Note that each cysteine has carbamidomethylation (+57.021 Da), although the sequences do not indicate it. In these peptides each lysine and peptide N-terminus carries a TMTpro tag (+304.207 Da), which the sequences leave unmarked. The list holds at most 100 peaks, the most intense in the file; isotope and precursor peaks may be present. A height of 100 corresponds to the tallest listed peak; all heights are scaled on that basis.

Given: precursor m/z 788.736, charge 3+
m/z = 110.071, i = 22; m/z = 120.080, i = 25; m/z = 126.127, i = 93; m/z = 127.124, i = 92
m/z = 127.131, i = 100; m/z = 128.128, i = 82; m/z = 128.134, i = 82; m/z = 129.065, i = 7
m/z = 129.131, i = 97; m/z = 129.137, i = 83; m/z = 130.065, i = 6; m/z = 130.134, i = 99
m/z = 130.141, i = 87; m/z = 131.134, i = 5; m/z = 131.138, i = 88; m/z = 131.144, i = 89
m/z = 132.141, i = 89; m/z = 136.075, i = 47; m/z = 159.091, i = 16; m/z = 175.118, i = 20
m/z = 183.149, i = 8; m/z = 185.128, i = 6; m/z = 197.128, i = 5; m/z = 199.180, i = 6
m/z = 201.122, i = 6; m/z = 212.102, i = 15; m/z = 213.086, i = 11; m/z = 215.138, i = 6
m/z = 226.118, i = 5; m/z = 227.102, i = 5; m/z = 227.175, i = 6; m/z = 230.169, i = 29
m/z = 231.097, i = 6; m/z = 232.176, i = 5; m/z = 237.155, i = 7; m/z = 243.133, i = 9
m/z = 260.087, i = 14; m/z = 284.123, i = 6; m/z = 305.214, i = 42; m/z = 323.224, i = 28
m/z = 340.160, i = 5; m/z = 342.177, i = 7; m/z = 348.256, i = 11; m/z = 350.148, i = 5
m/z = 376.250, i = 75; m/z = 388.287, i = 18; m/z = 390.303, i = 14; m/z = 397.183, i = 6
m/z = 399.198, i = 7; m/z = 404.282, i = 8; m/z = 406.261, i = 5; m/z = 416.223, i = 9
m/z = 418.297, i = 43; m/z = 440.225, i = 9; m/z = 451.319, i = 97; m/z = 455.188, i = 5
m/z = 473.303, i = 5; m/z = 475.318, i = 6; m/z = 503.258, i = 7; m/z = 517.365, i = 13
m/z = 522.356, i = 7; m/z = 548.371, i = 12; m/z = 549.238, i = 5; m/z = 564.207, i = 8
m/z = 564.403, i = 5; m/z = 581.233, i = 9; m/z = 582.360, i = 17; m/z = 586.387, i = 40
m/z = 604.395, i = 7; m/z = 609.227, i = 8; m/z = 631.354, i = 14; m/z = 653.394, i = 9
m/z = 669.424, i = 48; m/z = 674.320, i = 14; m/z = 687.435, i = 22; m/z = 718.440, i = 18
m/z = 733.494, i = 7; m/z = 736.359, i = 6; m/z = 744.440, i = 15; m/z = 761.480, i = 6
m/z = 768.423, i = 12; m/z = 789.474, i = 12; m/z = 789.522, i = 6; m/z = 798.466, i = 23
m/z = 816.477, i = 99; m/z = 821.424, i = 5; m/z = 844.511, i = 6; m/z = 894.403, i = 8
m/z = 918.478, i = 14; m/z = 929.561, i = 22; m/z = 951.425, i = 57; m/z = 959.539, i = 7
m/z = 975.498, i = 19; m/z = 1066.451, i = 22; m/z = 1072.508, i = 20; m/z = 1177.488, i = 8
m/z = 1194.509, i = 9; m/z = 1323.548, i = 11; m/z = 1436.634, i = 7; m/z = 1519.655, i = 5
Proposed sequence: APITELLEQNGGYGNSGPSR, 0.90
Mods: only the fixed ones
Chemical formula: C95[13C]7H163N27[15N]2O35
Calculated mass: 2363.2042 Da
Intensity explained: 67%
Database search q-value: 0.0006
Protein match: Cyclin-G-associated kinase (Gak, Q99KY4)
Protein positions: 326-345
Organism: Mus musculus
Residues whose order the peaks leave open: L7-N10, G12-Y13, G14-N15, G17-S19
Assignments: 175.12: y1; 416.22: y4; 503.26: y5; 674.32: y7; 894.40: y9; 951.43: y10; 376.25: b1; 473.30: b2; 586.39: b3; 687.44: b4; 816.48: b5; 929.56: b6; 342.18: y3-NH3; 399.20: y4-NH3; 669.42: b4-H2O; 798.47: b5-H2O; 348.26: a1; 136.08: Y immonium; 305.21: tag ion; 126.13: reporter; 127.12: reporter; 127.13: reporter; 128.13: reporter; 128.13: reporter; 129.13: reporter; 129.14: reporter; 130.13: reporter; 130.14: reporter; 131.13: reporter; 131.14: reporter; 131.14: reporter; 132.14: reporter

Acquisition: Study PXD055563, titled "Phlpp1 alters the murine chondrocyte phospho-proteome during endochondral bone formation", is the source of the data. Biological source: Mus musculus. Proteins were subjected to digestion with trypsin. Spectrometer: Orbitrap Fusion Lumos.